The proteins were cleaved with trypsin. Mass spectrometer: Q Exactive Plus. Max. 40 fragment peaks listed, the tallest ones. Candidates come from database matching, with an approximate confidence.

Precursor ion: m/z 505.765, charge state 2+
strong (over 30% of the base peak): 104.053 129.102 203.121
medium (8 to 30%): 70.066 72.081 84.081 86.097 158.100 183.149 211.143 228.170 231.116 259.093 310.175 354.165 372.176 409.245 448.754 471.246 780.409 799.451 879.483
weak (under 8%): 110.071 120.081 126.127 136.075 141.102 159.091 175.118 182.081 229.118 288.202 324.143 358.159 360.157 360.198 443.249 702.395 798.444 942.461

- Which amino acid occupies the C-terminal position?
  Residue: tyrosine (Y).

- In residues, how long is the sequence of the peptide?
  Residues: 8.

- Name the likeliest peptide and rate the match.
  MVEEIVKY, almost certain, 99%

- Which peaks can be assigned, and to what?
  203.121 a2, 104.053 Imm-M, 310.175 y2, 86.097 Imm-L/I, 372.176 internal EEI, 259.093 internal EE, 231.116 b2, 84.081 Imm-K-NH3, 72.081 Imm-V, 780.409 y6, 228.170 internal VK, 471.246 internal VEEI, 409.245 y3, 879.483 y7, 354.165 internal EEI-H2O, 358.159 internal VEE, 136.075 Imm-Y, 182.081 y1, 229.118 internal VE, 360.157 b3

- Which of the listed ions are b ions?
  b2 and b3.